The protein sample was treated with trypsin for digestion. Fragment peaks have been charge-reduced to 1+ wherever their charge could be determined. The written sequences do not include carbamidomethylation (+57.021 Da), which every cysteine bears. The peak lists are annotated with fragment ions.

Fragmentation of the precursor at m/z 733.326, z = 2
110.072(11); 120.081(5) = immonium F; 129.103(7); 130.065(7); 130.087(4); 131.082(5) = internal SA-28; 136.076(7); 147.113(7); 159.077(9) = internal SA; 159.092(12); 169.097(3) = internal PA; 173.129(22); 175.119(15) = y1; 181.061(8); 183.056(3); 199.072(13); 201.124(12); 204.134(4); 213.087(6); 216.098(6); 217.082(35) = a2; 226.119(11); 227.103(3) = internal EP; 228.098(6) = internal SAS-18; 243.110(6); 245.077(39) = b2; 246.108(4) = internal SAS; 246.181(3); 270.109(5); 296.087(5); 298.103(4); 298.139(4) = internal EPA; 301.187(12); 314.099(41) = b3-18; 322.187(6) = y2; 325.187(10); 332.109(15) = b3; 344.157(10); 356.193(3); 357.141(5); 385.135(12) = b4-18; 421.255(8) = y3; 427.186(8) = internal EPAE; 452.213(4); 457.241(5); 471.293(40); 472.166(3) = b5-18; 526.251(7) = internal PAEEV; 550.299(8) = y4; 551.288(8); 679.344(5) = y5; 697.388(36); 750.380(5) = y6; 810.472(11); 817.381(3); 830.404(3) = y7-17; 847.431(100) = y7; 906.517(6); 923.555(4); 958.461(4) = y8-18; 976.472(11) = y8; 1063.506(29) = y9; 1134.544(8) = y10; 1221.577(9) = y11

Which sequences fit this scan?
DESASEPAEEVFR
Probability: 99%
Lower-ranked matches: none close

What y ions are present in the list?
y1, y2, y3, y4, y5, y6, y7, y8, y9, y10 and y11.

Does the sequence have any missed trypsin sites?
No missed sites.